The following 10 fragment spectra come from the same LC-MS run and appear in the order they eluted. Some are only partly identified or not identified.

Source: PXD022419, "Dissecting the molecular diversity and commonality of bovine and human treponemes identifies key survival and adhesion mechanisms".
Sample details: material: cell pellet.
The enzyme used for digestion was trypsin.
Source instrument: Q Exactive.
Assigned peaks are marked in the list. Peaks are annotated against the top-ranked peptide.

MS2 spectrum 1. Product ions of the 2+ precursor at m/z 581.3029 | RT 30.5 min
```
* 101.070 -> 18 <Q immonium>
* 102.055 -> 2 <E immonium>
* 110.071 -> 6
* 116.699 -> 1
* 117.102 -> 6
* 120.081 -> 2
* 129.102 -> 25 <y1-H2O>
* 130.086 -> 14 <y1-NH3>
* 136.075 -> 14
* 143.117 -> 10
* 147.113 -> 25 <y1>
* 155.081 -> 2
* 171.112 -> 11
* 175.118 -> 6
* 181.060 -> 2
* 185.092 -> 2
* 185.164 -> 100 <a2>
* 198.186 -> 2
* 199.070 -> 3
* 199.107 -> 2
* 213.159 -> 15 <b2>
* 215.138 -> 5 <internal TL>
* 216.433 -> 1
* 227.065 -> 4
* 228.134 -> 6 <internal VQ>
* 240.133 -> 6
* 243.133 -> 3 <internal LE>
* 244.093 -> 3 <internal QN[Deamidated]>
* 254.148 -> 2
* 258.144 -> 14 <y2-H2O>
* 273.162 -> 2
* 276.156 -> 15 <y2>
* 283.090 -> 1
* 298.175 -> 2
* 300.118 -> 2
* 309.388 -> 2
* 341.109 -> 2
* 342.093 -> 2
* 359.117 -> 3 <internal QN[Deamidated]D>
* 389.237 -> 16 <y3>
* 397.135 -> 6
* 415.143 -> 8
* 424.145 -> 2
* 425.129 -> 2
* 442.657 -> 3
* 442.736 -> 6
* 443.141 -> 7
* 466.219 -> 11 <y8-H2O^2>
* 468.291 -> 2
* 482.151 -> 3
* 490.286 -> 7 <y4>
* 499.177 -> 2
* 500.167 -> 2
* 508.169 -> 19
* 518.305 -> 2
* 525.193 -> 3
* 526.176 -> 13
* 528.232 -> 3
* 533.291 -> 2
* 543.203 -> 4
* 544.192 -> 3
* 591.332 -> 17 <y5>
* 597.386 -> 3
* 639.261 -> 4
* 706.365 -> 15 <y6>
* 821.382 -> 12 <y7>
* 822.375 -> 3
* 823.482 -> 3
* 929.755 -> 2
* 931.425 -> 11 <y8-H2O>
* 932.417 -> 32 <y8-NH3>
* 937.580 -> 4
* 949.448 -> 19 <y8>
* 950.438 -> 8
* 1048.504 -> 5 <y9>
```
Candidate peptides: {"IVQN[Deamidated]DTTLEK": "confident, 99%"}
Modified residues: deamidation on N4
Formula: C49H84N12O20
Error: -1.1 ppm
Source protein: Arginine deiminase (arcA, A0AA87TEY8)
Residues: 310-319

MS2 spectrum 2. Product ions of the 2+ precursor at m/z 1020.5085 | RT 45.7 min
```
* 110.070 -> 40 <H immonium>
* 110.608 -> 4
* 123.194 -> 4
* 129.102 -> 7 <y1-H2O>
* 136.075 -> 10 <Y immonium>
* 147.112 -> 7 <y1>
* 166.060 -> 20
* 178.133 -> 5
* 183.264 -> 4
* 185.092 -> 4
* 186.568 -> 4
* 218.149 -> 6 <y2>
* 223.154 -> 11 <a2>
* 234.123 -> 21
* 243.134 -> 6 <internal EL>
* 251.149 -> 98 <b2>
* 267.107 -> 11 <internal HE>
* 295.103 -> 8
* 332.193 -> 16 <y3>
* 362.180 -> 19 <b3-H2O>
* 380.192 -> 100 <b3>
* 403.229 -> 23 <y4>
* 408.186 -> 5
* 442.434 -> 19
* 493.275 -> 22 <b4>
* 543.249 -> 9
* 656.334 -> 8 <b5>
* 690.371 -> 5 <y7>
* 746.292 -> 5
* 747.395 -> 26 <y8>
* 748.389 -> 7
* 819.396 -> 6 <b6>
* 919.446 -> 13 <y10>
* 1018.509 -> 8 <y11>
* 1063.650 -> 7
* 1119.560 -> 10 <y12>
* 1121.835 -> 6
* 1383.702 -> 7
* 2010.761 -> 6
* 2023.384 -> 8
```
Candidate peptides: {"LHELYYTTVGN[Deamidated]GTSVANAK with an M+1 precursor": "probable, 90%"}
Modified residues: deamidation on N11
Formula: C90H139N23O31
Source protein: Glycine/betaine/sarcosine/D-proline reductase family selenoprotein B (HMPREF9195_00486, A0AA87TFR0)
Residues: 304-322

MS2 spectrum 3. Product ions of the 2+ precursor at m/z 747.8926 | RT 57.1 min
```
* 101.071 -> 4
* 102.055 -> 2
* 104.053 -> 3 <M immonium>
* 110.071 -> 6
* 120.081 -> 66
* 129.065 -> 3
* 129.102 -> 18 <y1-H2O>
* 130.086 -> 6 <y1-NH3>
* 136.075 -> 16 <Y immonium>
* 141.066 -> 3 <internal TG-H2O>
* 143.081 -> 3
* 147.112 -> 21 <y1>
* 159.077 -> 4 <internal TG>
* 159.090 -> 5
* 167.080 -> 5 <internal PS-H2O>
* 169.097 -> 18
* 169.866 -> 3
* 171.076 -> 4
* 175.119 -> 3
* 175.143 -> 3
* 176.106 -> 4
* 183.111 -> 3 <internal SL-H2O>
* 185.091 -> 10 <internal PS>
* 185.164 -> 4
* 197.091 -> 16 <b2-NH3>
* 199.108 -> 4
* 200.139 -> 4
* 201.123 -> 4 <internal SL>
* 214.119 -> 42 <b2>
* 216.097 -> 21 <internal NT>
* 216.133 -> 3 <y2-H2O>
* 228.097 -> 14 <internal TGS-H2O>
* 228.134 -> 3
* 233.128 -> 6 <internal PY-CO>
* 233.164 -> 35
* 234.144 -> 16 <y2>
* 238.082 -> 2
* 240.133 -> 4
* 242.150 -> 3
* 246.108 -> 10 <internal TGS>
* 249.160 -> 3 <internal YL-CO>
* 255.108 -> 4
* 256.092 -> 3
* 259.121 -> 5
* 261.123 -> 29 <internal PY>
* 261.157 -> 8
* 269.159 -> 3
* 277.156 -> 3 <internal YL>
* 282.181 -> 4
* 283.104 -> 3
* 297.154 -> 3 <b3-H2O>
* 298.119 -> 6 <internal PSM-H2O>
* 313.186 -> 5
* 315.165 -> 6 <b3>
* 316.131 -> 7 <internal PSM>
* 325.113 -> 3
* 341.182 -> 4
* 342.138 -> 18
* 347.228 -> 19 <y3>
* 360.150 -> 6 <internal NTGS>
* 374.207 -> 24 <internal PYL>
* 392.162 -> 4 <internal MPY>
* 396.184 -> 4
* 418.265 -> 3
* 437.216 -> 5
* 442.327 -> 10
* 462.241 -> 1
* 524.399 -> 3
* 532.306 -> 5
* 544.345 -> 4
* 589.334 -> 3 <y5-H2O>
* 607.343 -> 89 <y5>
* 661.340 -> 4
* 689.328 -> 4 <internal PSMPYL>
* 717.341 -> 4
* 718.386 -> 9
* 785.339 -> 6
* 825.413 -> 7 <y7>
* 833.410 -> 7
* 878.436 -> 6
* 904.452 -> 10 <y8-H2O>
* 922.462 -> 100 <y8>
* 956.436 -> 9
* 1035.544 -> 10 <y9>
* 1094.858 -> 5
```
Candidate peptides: {"VNTGSLPSMPYLSK with an M+1 precursor": "probable, 90%"}
Modified residues: none
Formula: C66H108N16O21S
Source protein: ABC3 transporter permease C-terminal domain-containing protein (HMPREF9195_02080, A0AA87NKJ6)
Residues: 82-95

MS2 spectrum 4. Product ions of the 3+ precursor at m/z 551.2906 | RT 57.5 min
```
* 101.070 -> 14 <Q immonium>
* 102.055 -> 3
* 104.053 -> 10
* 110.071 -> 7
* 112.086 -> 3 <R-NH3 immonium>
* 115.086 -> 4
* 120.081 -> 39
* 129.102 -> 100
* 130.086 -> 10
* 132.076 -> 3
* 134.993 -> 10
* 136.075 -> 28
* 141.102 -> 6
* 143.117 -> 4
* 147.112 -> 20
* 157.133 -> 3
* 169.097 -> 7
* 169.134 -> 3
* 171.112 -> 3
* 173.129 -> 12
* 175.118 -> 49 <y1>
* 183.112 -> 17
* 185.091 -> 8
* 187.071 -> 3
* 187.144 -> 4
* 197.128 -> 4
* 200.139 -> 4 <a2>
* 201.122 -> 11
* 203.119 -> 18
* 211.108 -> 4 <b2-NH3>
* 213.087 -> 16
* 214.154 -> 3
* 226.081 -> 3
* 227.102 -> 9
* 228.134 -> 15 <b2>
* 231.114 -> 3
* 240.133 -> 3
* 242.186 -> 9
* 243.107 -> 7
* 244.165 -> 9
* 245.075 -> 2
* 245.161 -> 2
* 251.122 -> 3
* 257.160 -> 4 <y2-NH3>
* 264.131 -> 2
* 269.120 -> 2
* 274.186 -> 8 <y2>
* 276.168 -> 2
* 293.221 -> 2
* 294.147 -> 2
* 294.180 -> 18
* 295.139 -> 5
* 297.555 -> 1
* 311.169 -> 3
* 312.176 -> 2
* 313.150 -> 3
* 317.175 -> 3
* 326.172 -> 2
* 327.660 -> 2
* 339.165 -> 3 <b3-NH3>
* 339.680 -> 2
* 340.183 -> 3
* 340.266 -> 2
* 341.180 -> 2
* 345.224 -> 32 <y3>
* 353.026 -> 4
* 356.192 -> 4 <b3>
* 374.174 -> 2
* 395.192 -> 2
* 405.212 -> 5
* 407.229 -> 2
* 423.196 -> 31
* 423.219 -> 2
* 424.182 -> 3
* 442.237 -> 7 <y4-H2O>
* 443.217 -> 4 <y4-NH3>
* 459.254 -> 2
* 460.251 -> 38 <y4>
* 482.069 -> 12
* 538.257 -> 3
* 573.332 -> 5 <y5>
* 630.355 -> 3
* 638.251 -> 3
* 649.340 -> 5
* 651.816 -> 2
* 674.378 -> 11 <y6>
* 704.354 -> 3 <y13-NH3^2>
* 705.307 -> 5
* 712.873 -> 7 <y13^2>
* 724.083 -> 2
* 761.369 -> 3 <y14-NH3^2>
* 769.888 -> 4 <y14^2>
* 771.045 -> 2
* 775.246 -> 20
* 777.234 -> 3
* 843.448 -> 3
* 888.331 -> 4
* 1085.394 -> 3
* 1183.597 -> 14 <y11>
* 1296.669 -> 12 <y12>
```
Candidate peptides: {"LNQIGTVTETIDAVR + a sodium ion in place of a proton (+21.982 Da) (site open)": "probable, 90%"}

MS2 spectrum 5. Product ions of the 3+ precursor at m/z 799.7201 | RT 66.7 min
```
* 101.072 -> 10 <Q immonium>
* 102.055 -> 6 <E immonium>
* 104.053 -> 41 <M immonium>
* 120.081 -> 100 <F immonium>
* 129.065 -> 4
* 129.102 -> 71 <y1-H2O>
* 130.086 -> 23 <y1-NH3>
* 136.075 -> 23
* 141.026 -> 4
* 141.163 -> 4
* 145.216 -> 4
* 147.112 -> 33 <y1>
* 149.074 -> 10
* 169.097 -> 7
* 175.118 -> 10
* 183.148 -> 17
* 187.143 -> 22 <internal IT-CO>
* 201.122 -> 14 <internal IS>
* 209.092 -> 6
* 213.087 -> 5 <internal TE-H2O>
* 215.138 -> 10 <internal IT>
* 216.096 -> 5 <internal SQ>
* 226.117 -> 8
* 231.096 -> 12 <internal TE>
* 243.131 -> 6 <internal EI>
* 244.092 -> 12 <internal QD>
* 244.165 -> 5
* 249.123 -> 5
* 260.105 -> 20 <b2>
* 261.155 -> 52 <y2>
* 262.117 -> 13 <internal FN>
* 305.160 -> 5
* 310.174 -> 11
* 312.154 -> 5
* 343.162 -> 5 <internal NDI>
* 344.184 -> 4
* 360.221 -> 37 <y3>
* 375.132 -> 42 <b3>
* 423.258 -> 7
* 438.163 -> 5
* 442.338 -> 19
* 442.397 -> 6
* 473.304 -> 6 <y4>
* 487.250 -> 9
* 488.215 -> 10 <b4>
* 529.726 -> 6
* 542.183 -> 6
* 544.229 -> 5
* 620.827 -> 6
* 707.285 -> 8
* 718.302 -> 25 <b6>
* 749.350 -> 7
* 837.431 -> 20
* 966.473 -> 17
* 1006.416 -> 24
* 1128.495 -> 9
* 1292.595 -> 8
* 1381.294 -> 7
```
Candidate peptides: {"MQDITEISSVFNNSQNDIVNK with an M+1 precursor": "probable, 90%"}
Modified residues: none
Formula: C100H162N28O38S
Source protein: HD domain-containing protein (HMPREF9195_01765, A0AA87NPN7)
Residues: 403-423

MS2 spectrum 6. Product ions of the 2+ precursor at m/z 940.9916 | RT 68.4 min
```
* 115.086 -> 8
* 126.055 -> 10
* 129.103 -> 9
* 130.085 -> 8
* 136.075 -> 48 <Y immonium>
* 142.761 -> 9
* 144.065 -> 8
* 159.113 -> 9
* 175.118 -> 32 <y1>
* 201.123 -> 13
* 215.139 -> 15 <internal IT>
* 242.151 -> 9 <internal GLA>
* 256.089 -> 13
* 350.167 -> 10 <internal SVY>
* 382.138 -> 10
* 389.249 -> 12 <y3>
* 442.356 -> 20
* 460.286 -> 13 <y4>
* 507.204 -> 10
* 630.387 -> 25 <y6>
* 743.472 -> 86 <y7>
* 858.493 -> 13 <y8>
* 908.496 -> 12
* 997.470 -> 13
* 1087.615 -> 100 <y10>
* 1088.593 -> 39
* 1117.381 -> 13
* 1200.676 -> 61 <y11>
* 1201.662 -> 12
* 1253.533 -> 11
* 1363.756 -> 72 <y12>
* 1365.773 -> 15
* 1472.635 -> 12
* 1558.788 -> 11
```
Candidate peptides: {"GDGTSVYITQDIGLAITR with an M+1 precursor": "confident, 99%"}
Modified residues: none
Formula: C81H134N22O29
Source protein: Arginine--tRNA ligase (argS, A0AA87TEW0)
Residues: 315-332

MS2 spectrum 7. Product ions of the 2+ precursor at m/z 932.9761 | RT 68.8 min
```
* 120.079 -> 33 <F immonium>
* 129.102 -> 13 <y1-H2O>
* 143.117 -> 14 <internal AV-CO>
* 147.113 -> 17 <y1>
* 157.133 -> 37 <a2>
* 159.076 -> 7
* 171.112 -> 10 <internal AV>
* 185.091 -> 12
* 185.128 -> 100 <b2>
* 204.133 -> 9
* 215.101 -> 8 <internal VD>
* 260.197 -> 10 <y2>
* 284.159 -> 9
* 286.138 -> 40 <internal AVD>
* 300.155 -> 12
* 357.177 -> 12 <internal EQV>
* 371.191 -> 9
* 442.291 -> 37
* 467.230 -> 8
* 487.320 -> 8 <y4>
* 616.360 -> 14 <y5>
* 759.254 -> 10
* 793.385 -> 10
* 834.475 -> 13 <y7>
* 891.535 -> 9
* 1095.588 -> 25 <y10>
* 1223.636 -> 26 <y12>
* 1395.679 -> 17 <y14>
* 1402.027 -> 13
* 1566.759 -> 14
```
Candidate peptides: {"IAVDAGN[Deamidated]GAGGFFAEQVLK": "probable, 90%"}
Modified residues: deamidation on N7
Formula: C84H129N21O27
Error: +0.5 ppm
Source protein: Phosphomannomutase/phosphoglucomutase (HMPREF9195_00748, A0AA87TFE5)
Residues: 228-246

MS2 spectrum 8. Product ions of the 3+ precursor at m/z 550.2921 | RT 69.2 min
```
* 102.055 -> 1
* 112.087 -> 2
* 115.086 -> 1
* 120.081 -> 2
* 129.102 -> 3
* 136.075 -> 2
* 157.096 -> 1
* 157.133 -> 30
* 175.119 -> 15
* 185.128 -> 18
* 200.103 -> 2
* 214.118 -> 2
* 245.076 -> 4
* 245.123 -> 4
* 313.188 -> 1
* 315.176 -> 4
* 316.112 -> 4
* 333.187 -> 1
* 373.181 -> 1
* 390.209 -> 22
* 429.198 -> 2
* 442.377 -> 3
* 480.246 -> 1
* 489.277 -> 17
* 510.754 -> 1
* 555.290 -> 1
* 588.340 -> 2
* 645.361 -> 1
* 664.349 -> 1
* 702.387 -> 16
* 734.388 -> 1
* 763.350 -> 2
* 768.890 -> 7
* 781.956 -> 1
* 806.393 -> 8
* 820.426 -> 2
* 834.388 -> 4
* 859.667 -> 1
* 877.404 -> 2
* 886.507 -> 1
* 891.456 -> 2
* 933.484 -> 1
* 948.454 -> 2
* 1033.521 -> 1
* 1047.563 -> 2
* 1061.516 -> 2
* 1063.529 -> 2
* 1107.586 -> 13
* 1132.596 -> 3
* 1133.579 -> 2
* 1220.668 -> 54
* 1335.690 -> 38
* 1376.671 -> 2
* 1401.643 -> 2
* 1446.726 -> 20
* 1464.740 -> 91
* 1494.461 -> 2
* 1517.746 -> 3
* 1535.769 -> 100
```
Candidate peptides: no confident match

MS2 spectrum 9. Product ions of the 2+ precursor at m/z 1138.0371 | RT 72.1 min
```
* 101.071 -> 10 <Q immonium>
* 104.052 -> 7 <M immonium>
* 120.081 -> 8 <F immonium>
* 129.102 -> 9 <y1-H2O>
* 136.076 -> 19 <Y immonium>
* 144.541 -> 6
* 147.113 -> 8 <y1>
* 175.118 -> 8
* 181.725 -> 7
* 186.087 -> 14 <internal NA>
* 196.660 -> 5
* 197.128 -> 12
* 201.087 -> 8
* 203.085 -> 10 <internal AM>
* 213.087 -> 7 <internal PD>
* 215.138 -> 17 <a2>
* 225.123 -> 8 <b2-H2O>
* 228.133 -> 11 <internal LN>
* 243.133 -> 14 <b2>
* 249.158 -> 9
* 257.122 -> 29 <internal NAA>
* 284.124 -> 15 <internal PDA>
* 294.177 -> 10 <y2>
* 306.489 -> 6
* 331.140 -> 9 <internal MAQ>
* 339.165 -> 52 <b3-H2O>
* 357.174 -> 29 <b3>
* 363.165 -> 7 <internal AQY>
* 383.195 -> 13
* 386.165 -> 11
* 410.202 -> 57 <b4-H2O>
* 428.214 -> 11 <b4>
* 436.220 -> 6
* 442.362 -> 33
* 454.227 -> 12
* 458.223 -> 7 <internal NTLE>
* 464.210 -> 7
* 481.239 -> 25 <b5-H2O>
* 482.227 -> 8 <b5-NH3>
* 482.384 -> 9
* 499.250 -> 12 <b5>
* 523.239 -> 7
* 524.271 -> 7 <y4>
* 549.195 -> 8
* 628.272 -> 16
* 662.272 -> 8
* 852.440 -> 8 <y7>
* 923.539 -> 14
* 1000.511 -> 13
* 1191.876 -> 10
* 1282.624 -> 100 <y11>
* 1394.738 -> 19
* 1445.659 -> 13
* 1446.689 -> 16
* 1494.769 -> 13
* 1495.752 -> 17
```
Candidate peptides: {"ELNAAMAQYPDAFNTLETFK with an M+1 precursor": "probable, 85%", "ELNAAMAQ[Deamidated]YPDAFNTLETFK": "unlikely, 5%"}
Modified residues: none
Formula: C102H152N24O33S
Source protein: Pyrophosphate--fructose 6-phosphate 1-phosphotransferase (pfp, A0AA87TFM1)
Residues: 326-345

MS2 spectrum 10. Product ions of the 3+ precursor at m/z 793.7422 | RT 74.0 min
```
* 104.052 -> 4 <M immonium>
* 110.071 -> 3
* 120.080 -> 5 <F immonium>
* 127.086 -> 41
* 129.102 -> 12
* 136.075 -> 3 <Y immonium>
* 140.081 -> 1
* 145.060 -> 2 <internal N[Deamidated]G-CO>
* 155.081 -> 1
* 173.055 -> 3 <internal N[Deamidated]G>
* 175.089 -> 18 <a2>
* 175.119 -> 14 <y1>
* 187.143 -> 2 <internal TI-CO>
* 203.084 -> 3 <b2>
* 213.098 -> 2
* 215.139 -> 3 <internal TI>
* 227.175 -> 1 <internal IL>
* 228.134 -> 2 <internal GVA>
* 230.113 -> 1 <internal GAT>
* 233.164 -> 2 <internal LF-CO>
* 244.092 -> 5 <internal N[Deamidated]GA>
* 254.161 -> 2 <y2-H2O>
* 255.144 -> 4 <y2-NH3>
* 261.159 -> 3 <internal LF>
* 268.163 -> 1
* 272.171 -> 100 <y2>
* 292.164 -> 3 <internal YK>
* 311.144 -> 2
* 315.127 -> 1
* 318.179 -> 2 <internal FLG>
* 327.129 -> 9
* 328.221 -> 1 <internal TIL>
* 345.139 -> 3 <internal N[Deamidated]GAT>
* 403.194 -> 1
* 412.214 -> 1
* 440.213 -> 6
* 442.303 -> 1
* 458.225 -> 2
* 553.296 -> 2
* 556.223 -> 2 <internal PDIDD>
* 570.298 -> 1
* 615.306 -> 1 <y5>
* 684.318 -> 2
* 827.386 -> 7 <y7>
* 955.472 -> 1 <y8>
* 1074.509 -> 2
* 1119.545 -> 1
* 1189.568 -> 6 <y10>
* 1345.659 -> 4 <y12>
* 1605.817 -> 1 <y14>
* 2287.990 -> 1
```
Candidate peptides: {"AMN[Deamidated]GATILFLGVAYKPDIDDPR with an M+1 precursor": "probable, 85%"}
Modified residues: deamidation on N3
Formula: C107H168N26O33S